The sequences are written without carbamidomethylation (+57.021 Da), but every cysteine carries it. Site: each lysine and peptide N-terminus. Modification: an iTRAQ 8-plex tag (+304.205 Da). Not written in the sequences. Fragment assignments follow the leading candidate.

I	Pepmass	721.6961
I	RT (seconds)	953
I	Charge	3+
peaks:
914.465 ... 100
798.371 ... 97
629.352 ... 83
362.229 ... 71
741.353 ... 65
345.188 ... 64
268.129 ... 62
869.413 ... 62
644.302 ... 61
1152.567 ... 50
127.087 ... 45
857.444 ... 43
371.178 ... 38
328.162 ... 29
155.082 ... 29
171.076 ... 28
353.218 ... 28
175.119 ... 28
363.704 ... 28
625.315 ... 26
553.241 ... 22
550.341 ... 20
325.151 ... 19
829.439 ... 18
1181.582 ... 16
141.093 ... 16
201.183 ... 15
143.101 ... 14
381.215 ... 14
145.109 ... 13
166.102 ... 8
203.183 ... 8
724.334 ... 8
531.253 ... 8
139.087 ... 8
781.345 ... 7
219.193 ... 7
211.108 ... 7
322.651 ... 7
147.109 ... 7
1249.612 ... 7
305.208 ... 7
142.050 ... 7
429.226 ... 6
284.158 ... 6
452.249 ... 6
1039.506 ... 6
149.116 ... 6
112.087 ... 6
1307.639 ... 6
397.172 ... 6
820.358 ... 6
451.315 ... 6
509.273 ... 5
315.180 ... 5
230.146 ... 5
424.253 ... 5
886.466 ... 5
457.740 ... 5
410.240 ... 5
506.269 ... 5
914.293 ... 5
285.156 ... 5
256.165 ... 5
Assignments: 914.465 b7, 798.371 y8, 629.352 b4, 362.229 b1, 741.353 y7, 345.188 y3, 268.129 PP[Oxidation]G internal, 869.413 y9, 644.302 y6, 1152.567 y12, 127.087 GP-CO internal, 857.444 b6, 371.178 y7 2+, 328.162 y3-NH3, 155.082 GP internal, 171.076 P[Oxidation]G internal, 175.119 y1, 625.315 y13 2+, 553.241 PP[Oxidation]GPMG internal, 325.151 GPP[Oxidation]G internal, 1181.582 b10, 724.334 y7-NH3, 531.253 y5, 781.345 y8-NH3, 211.108 PP[Oxidation] internal, 322.651 y6 2+, 1249.612 y13, 284.158 P[Oxidation]GL internal, 452.249 PP[Oxidation]GLA internal, 1039.506 y11, 112.087 Imm-R-NH3, 397.172 PP[Oxidation]GE internal, 509.273 PP[Oxidation]GLAG internal
Candidate sequences:
- GPP[Oxidation]GPMGPP[Oxidation]GLAGPP[Oxidation]GEP[Oxidation]GR (70%)
Observed mass: 2162.066 Da

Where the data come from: Sample source (organism): Ctenopharyngodon idella. Proteolysis: trypsin. Spectra from Q Exactive.